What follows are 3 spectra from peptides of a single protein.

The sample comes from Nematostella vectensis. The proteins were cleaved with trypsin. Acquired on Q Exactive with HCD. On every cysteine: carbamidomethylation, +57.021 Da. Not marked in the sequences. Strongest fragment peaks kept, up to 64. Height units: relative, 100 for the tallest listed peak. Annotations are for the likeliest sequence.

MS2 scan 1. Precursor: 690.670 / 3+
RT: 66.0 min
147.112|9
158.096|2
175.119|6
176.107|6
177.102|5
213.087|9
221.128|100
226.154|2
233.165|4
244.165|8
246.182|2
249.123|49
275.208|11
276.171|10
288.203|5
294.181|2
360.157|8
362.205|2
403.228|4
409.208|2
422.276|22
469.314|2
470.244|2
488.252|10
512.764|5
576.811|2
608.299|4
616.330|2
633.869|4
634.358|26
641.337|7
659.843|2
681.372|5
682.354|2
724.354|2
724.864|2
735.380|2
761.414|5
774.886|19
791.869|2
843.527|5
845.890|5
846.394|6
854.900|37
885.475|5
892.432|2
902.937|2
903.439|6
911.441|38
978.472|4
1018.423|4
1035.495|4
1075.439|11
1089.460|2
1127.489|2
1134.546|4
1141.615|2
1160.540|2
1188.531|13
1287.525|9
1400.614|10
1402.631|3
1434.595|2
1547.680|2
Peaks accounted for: 147.112 (y1 +K), 275.208 (y2 +K), 422.276 (y3 +F), 634.358 (y5 +PD), 659.843 (y11++), 724.354 (y12++ +E), 774.886 (y13++ +T), 854.900 (y14++ +C), 911.441 (y15++ +I), 249.123 (b2 +TF), 362.205 (b3 +I), 845.890 (y14-H2O++), 846.394 (y14-NH3++), 902.937 (y15-NH3++), 221.128 (a2), 1035.495 (prec++), 213.087 (int. PD), 276.171 (int. FK), 360.157 (int. PDF), 488.252 (int. PDFK)
Best match: TFICTENERDAVPDFKK (0.99)

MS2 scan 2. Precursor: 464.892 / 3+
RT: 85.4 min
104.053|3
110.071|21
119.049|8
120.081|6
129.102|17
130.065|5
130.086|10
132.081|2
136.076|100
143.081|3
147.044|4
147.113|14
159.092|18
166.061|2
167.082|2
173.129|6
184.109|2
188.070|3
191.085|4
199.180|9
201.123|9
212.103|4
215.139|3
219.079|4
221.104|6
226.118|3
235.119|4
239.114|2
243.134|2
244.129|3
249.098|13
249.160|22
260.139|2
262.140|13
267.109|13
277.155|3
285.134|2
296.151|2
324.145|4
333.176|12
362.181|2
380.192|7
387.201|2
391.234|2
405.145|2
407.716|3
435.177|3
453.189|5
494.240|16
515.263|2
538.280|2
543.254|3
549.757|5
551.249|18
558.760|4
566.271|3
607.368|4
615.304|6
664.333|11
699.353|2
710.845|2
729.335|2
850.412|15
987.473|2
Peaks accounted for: 147.113 (y1 +K), 262.140 (y2 +D), 333.176 (y3 +A), 551.249 (y5 +SM), 664.333 (y6 +L), 850.412 (y7 +W), 987.473 (y8 +H), 494.240 (y8++), 558.760 (y9++ +E), 615.304 (y10++ +L), 277.155 (b2 +YL), 543.254 (b4 +EH), 729.335 (b5 +W), 566.271 (b9++), 129.102 (y1-H2O), 130.086 (y1-NH3), 244.129 (y2-H2O), 549.757 (y9-H2O++), 249.160 (a2), 515.263 (a4), 173.129 (int. LS-CO), 191.085 (int. SM-CO), 201.123 (int. LS), 215.139 (int. LE-CO), 219.079 (int. SM), 239.114 (int. EH-CO), 243.134 (int. LE), 249.098 (int. EH-H2O), 267.109 (int. EH), 296.151 (int. HW-CO), 324.145 (int. HW), 362.181 (int. LEH-H2O), 380.192 (int. LEH), 387.201 (int. WLS), 405.145 (int. SMAD), 435.177 (int. EHW-H2O), 453.189 (int. EHW), 104.053 (imm(M)), 110.071 (imm(H)), 136.076 (imm(Y)), 159.092 (imm(W))
Best match: YLEHWLSMADK (0.99)

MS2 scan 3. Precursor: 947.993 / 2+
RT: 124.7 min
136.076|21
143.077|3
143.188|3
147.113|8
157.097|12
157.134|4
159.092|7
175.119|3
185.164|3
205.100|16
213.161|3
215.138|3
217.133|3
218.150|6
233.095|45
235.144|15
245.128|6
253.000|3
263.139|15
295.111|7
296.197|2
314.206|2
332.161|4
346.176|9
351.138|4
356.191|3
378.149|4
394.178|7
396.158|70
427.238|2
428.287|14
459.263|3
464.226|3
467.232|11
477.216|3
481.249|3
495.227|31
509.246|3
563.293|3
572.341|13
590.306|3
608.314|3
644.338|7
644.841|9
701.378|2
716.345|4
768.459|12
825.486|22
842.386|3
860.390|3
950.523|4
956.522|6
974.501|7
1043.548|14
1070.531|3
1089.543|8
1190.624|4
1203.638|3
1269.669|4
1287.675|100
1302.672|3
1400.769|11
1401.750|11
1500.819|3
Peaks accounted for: 147.113 (y1 +K), 218.150 (y2 +A), 428.287 (y4 +PI), 572.341 (y6 +GS), 768.459 (y8 +PV), 825.486 (y9 +G), 956.522 (y10 +M), 1043.548 (y11 +S), 1190.624 (y12 +F), 1287.675 (y13 +P), 644.338 (y13++), 1400.769 (y14 +L), 233.095 (b2 +TM), 396.158 (b3 +Y), 495.227 (b4 +V), 608.314 (b5 +L), 314.206 (y3-NH3), 1269.669 (y13-H2O), 378.149 (b3-H2O), 477.216 (b4-H2O), 590.306 (b5-H2O), 205.100 (a2), 467.232 (a4), 157.097 (int. VG), 185.164 (int. VL-CO), 213.161 (int. VL), 217.133 (int. PF-CO), 235.144 (int. YV-CO), 245.128 (int. PF), 263.139 (int. YV), 295.111 (int. MY), 332.161 (int. PFS), 394.178 (int. MYV), 136.076 (imm(Y)), 644.841 (y13++ isotope)
Best match: TMYVLPFSMGPVGSPIAK (0.99)

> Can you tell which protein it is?
phosphoenolpyruvate carboxykinase (GTP) (NEMVEDRAFT_v1g103590, A7S418).

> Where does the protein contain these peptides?
TFICTENERDAVPDFKK (85-101), TMYVLPFSMGPVGSPIAK (135-152), YLEHWLSMADK (489-499).

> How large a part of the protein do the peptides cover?
7% coverage, from 46 of 622 residues.